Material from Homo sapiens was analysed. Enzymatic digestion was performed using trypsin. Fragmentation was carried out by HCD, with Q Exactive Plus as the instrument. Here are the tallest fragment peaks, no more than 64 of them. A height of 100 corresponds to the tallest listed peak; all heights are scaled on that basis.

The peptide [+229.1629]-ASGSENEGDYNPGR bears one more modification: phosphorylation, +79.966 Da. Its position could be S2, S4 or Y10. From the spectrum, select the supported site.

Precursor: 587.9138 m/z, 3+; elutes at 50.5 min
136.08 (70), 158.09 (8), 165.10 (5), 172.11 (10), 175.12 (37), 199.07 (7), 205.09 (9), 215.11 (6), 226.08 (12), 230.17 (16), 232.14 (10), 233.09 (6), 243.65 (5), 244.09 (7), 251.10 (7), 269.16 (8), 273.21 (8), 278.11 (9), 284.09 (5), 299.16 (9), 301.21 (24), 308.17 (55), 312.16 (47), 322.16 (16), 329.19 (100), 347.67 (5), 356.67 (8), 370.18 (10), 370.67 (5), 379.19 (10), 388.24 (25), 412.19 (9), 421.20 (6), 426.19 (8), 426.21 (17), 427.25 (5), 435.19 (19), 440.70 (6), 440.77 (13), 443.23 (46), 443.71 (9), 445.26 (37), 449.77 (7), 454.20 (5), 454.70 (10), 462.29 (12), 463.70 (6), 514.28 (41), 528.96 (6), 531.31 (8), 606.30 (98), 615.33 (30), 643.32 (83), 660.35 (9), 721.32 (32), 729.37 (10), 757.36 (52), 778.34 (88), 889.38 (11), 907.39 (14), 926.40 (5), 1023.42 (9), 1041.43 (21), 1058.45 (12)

S4 is the site: [+229.1629]-ASGS[+79.9663]ENEGDYNPGR. S4, not S2, is consistent with b2+ at 388.24 and b3+ at 445.26. Checked against y5+ at 606.30, y6+ at 721.32 and y7+ at 778.34: S4 fits, no fit for Y10.

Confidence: secure, 99%
Peak assignments: 329.19 = y3+, 606.30 = y5+, 778.34 = y7+, 643.32 = b5-H3PO4+, 136.08 = imm Y, 757.36 = b6-H3PO4+, 312.16 = y3-NH3+, 443.23 = y4+, 514.28 = b4-H3PO4+, 175.12 = y1+, 445.26 = b3+, 721.32 = y6+, 388.24 = b2+, 301.21 = b1+, 426.21 = y4-NH3+, 230.17 = whole tag, 907.39 = y8+, 226.08 = internal EN-H2O, 1058.45 = b9-H3PO4+, 889.38 = y8-H2O+, 232.14 = y2+, 278.11 = internal YN, 158.09 = y1-NH3+, 273.21 = a1+, 244.09 = internal EN, 215.11 = y2-NH3+, 165.10 = y3++, 427.25 = b3-H2O+